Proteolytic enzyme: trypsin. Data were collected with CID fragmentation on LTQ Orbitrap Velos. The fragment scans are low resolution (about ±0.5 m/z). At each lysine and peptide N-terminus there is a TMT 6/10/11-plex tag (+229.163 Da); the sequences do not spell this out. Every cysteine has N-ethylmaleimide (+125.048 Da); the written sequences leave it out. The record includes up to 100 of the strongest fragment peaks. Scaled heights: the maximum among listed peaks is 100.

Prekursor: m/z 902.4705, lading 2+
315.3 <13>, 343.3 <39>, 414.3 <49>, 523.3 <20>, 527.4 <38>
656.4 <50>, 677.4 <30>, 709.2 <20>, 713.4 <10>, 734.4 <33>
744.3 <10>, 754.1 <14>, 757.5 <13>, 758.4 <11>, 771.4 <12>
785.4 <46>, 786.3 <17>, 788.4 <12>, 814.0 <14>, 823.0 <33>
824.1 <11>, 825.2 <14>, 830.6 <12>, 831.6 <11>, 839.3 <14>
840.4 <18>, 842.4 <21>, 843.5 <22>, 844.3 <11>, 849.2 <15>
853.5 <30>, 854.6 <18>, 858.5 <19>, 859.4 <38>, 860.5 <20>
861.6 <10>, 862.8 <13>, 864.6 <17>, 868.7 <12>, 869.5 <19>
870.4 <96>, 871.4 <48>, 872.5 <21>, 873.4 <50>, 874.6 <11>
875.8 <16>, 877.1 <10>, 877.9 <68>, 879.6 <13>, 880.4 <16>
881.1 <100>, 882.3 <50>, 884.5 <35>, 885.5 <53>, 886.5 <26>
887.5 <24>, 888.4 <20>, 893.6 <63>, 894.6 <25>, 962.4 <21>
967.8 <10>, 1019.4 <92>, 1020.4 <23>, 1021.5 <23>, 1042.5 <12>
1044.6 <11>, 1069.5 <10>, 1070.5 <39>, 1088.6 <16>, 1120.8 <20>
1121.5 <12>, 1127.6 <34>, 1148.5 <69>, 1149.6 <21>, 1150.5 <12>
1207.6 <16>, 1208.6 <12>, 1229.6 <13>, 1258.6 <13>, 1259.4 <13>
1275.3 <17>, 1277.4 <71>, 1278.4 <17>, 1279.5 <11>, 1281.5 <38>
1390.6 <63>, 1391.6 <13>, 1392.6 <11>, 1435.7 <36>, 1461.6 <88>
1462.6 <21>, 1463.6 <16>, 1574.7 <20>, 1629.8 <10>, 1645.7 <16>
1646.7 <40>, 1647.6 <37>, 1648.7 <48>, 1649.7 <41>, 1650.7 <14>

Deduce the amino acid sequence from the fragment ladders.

The precursor at m/z 902.4705 with charge 2+ has a neutral mass of 1802.926 Da.

Stepping through the y ions from the C-terminus, beginning from water plus a proton (19.018):
y ion 523.3: +504.3 = tentatively F + K(+229.16), or K(+229.16) + M(+15.99), order unknown
y ion 677.4: +154.1 = tentatively G + P, order unknown
y ion 734.4: +57.0 = G
y ion 962.4: +228.0 = C(+125.05)
y ion 1019.4: +57.0 = G
y ion 1148.5: +129.1 = E
y ion 1277.4: +128.9 = E
y ion 1390.6: +113.2 = L/I
y ion 1461.6: +71.0 = A
MH+ - last y ion: 342.3 = L/I with the terminal +229.16

b series, N-terminal residue first, counted from a proton (1.007):
b1 343.3: +342.3 = L/I with the terminal +229.16
b2 414.3: +71.0 = A
b3 527.4: +113.1 = L/I
b4 656.4: +129.0 = E
b5 785.4: +129.0 = E
b6 842.4: +57.0 = G
b7 1070.5: +228.1 = C(+125.05)
b8 1127.6: +57.1 = G
b10 1281.5: +153.9 = tentatively G + P, order unknown
b12 1435.7: +154.2 = tentatively G + P, order unknown
b14 1629.8: +194.1 = tentatively G + H, or P + P, order unknown
How far from the last b ion to MH+ minus water? 156.1 = R

What the steps support is LALEEGCG{153.9}{154.2}{194.1}R; they leave the rest open. Leu and Ile weigh the same, so both are written L.

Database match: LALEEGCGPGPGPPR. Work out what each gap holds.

153.9 = PG (calculated 154.074)
154.2 = PG (calculated 154.074)
194.1 = PP (calculated 194.106)
The whole peptide comes to 1802.919 Da, against 1802.926 measured.

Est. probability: 99%
Marked peaks: 1019.4 -> y10; 1461.6 -> y14; 1277.4 -> y12; 1148.5 -> y11; 1390.6 -> y13; 893.6 -> prec-H2O^2; 656.4 -> b4; 414.3 -> b2; 785.4 -> b5; 343.3 -> b1; 1070.5 -> b7; 527.4 -> b3; 1281.5 -> b10; 1435.7 -> b12; 1127.6 -> b8; 734.4 -> y8; 677.4 -> y7; 1020.4 -> y10 13C; 842.4 -> b6; 962.4 -> y9; 1462.6 -> y14 13C; 1149.6 -> y11 13C; 523.3 -> y5; 1278.4 -> y12 13C; 786.3 -> b5 13C; 315.3 -> a1; 1391.6 -> y13 13C; 1042.5 -> a7; 1629.8 -> b14